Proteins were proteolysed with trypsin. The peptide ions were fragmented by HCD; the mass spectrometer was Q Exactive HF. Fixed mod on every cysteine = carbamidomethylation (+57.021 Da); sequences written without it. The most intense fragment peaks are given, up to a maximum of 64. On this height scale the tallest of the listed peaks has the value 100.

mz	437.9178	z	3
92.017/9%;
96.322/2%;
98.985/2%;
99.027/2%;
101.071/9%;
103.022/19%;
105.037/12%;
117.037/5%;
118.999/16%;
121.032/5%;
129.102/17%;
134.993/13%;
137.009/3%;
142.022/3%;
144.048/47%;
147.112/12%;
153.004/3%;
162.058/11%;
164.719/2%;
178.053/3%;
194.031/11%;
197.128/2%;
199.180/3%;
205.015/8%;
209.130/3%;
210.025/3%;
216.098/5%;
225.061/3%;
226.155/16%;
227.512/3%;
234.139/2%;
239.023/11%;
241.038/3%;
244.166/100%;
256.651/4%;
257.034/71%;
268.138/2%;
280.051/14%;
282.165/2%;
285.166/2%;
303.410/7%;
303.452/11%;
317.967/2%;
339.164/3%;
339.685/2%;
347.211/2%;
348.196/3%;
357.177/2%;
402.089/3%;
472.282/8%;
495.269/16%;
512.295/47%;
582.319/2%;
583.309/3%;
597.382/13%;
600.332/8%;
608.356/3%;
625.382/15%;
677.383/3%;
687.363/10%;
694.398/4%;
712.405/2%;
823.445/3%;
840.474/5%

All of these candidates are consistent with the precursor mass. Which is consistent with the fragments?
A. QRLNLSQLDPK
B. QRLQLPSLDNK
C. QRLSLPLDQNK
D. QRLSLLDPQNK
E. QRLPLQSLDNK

Candidate A.

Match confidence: 99%
Interpreted peaks: a1 101.07 | y1-18 129.10 | y1 147.11 | int SQ 216.10 | y2-18 226.16 | y2 244.17 | b4^2 256.65 | b2-17 268.14 | b2 285.17 | b6-17^2 348.20 | int QLD 357.18 | y4 472.28 | b4-17 495.27 | b4 512.30 | y5-18 582.32 | b10^2 583.31 | a5 597.38 | y5 600.33 | b5-17 608.36 | b5 625.38 | y6 687.36 | b6-18 694.40 | b6 712.41 | b7-17 823.45 | b7 840.47